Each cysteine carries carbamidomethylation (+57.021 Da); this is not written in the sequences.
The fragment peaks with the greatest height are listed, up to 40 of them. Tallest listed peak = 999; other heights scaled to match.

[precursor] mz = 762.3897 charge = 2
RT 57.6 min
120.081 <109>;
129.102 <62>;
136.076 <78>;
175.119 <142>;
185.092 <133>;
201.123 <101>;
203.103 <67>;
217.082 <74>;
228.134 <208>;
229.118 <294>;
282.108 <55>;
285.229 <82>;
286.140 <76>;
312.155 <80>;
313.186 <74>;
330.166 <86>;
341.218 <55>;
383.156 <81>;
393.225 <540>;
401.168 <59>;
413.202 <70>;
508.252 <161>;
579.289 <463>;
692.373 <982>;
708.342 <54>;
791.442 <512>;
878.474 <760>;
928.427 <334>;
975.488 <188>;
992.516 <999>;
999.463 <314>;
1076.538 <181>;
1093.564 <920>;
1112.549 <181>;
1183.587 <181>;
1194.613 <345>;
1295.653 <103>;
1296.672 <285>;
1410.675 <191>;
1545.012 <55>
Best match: IDTTTNSVIADAFR, 0.99
Molecular formula: C65H106N18O24
Calculated mass: 1522.7627 Da
Cleavages seen: 12 of 13
Neutral mass: 1522.765 Da
Order taken from the database: A12-F13
Annotated peaks: 992.52 (y(9)), 692.37 (y(6)), 1093.56 (y(10)), 878.47 (y(8)), 393.23 (y(3)), 791.44 (y(7)), 579.29 (y(5)), 1194.61 (y(11)), 229.12 (b(2)), 1410.68 (y(13)), 975.49 (y(9)-NH3), 1076.54 (y(10)-NH3), 508.25 (y(4)), 175.12 (y(1)), 185.09 (int(TT-H2O)), 120.08 (immonium F), 1295.65 (y(12)), 201.12 (a(2)), 330.17 (b(3)), 312.16 (b(3)-H2O), 217.08 (int(DT)), 413.20 (b(4)-H2O), 203.10 (int(TT))

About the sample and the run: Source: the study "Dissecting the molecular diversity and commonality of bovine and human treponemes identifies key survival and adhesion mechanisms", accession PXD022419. Sample details: organism: Treponema phagedenis; material: cell pellet. The proteins had been digested by trypsin. Which instrument? Q Exactive.